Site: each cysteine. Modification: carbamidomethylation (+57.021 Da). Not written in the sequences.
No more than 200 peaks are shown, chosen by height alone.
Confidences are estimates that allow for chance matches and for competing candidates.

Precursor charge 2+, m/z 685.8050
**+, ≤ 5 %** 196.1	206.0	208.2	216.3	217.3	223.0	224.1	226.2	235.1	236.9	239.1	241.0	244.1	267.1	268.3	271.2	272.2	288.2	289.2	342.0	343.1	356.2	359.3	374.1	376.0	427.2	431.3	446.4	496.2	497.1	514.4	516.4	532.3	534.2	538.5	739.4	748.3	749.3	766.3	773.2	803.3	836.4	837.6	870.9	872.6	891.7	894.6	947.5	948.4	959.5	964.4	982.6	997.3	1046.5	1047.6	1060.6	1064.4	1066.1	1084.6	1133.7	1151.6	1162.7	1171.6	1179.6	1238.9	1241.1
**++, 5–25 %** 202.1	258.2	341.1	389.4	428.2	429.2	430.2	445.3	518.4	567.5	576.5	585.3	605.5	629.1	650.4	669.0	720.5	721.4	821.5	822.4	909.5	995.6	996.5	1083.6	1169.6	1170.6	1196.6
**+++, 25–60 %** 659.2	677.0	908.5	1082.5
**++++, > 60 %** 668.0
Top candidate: NSSSSSTDSETLR [firm, 99%]
Precursor mass error: -0.2 ppm | Explained intensity: 51% | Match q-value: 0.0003 | Source protein: Synaptotagmin-like protein 2 (SYTL2, Q9HCH5) | Location: 276-288 | Neutral mass: 1369.595 Da | Residues whose order the peaks leave open: none
Assigned peaks: [(908.5, "y_8"), (677.0, "parent-H2O 2+"), (1082.5, "y_10"), (995.6, "y_9"), (821.5, "y_7"), (1169.6, "y_11"), (720.5, "y_6"), (1083.6, "b_11"), (996.5, "y_9 isotope"), (909.5, "y_8 isotope"), (605.5, "y_5"), (576.5, "y_11-H2O 2+"), (389.4, "y_3"), (585.3, "y_11 2+"), (822.4, "y_7 isotope"), (721.4, "y_6 isotope"), (629.1, "y_12 2+"), (1170.6, "y_11 isotope"), (518.4, "y_4"), (1196.6, "b_12"), (445.3, "b_5-H2O"), (202.1, "b_2"), (1179.6, "b_12-NH3"), (766.3, "b_8"), (982.6, "b_10"), (836.4, "b_9-NH3"), (532.3, "b_6-H2O"), (289.2, "b_3"), (748.3, "b_8-H2O"), (359.3, "b_4-NH3"), (1084.6, "b_11 isotope"), (1151.6, "y_11-H2O"), (837.6, "b_9-NH3 isotope")]

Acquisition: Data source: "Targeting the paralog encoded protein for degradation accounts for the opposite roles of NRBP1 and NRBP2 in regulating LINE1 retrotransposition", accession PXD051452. The sample analysed here came from Homo sapiens. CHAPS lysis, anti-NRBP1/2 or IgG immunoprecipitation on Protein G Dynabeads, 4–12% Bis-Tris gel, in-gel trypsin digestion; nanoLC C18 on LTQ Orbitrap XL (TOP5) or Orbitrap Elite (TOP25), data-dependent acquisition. Digestion: trypsin. MS2 resolution: low (0.5 m/z tolerance).